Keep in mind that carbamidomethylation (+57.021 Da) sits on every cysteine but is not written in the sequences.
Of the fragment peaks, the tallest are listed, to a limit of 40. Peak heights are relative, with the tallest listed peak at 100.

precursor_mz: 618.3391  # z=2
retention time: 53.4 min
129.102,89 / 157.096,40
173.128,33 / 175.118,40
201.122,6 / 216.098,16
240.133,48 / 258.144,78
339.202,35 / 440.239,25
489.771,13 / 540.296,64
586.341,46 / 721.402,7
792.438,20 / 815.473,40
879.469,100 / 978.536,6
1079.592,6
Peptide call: GVTVSAM(ox)TGLRK (highly likely, 90%)
Modifications: oxidation on M7; Mass error: -5.4 ppm; Matched intensity: 92%; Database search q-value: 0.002; Protein match: Large ribosomal subunit protein uL10 (rplJ, Q88QP3); Organism: Pseudomonas putida; Precursor neutral mass: 1234.664 Da; Residues the ladder does not order: G1-V2, M7-K12
Marked peaks: y6 721.402, y7 792.438, y8 879.469, y8++ 440.239, y9 978.536, y9++ 489.771, y10 1079.592, y10++ 540.296, b2 157.096, b3 258.144, y8-CH4SO 815.473, b3-H2O 240.133, b4-H2O 339.202, a2 129.102, precursor-CH4SO++ 586.341, internal-VT-CO 173.128, internal-VT 201.122

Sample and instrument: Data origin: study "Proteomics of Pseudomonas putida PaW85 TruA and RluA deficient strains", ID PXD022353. Source species: Pseudomonas putida KT2440. Sample details: strain: PaW85 (KT2440 isogenic); material: whole cells; genotype: rluA deletion; medium: M9 glucose + casamino acids; time: mid-log phase. Enzyme used for proteolysis: trypsin. The instrument was LTQ Orbitrap XL.